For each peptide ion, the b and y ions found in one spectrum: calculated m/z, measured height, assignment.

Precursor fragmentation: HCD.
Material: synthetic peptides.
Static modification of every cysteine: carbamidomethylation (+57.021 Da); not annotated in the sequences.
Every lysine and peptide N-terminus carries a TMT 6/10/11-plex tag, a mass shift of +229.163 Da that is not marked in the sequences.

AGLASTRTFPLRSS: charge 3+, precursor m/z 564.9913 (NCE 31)
(106.0499 : 11)[y1] (120.0811 : 18)[imm F] (193.0819 : 27)[y2] (280.1635 : 21)[y5++] (301.2073 : 14)[b1]
(349.1830 : 7)[y3] (353.6978 : 3)[y6++] (358.2288 : 7)[b2] (443.7690 : 70)[b7++] (462.2671 : 7)[y4]
(471.3128 : 23)[b3] (482.2722 : 7)[y8++] (494.2929 : 30)[b8++] (532.7960 : 10)[y9++] (542.3500 : 31)[b4]
(567.8271 : 100)[b9++] (576.3120 : 4)[y10++] (616.3535 : 8)[b10++] (629.3820 : 20)[b5] (672.8955 : 45)[b11++]
(696.8834 : 20)[y13++] (706.3882 : 25)[y6] (730.4297 : 15)[b6] (807.4359 : 31)[y7]

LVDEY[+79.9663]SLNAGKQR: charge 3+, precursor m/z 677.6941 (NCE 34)
(175.1190 : 69)[y1] (303.1775 : 16)[y2] (330.7213 : 15)[y3++] (343.2543 : 100)[b1] (359.2321 : 65)[y4++]
(394.7506 : 89)[y5++] (442.3227 : 55)[b2] (451.7721 : 63)[y6++] (508.3141 : 15)[y7++] (551.8301 : 16)[y8++]
(557.3496 : 99)[b3] (660.4354 : 1)[y3] (673.3450 : 27)[y9++] (686.3922 : 26)[b4] (717.4569 : 9)[y4]
(737.8663 : 44)[y10++] (788.4940 : 6)[y5] (795.3798 : 26)[y11++] (844.9139 : 36)[y12++] (864.9523 : 7)[b11++]
(902.5369 : 7)[y6] (928.9816 : 30)[b12++] (1016.4539 : 9)[b6] (1102.6531 : 1)[y8] (1129.5380 : 2)[b7]

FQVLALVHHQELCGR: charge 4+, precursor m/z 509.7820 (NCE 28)
(232.1404 : 2)[y2] (377.2386 : 4)[b1] (379.1857 : 2)[y9+++] (392.1711 : 4)[y3] (416.8804 : 5)[y10+++]
(440.5594 : 9)[y11+++] (450.2112 : 7)[y7++] (478.2541 : 9)[y12+++] (505.2972 : 51)[b2] (511.2909 : 3)[b11+++]
(518.7407 : 32)[y8++] (568.2749 : 21)[y9++] (604.3656 : 62)[b3] (624.8170 : 32)[y10++] (634.2977 : 3)[y5]
(637.8822 : 1)[b9++] (660.3355 : 100)[y11++] (716.8775 : 29)[y12++] (762.3563 : 4)[y6] (766.4117 : 3)[y13++]
(788.4868 : 6)[b5] (899.4152 : 6)[y7] (1036.4741 : 2)[y8]

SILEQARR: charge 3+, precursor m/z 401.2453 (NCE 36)
(166.1137 : 1)[y2++] (175.1190 : 54)[y1] (201.6322 : 4)[y3++] (265.6615 : 26)[y4++] (317.2022 : 42)[b1]
(330.1828 : 4)[y5++] (331.2201 : 2)[y2] (386.7249 : 9)[y6++] (430.2863 : 100)[b2] (443.2669 : 10)[y7++]
(530.3157 : 6)[y4] (543.3704 : 44)[b3] (659.3583 : 6)[y5] (672.4130 : 24)[b4] (772.4424 : 6)[y6]
(800.4716 : 4)[b5] (871.5087 : 3)[b6]